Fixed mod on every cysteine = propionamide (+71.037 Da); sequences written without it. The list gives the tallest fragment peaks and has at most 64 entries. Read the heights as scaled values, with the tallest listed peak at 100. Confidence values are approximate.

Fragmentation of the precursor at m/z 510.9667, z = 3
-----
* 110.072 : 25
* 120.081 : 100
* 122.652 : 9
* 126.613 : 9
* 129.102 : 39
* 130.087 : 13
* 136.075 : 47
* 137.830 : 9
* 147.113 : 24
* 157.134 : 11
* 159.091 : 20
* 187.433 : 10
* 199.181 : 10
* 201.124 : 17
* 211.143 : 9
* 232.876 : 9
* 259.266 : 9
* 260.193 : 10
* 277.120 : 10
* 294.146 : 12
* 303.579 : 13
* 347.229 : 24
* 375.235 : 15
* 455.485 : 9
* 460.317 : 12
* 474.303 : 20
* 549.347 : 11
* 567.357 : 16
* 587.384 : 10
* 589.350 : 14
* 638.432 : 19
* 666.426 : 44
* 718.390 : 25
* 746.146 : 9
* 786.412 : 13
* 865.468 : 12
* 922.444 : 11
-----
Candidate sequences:
1. LLRPSVFEEISIK	high
Monoisotopic mass: 1529.8817 Da | Share of listed intensity explained: 55% | Backbone bonds with an ion: 8 of 12 | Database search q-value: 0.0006 | Protein's organism: Bos taurus | Neutral mass: 1529.878 Da | Order taken from the database: L1-S5
Interpreted peaks: imm F 120.08 | y1-H2O 129.10 | y1-NH3 130.09 | y1 147.11 | a2 199.18 | y2 260.19 | y3 347.23 | y4 460.32 | b5-H2O 549.35 | b5 567.36 | y5 589.35 | a6 638.43 | b6 666.43 | y6 718.39 | y7 865.47

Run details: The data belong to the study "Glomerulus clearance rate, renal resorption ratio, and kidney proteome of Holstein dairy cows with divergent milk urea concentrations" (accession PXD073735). The specimen is from Bos taurus. Sample details: strain: German Holstein; material: kidney cortex and medulla; medium: total mixed ration, 15% crude protein. Proteolysis was carried out with trypsin. What were the spectra measured on? Q Exactive HF.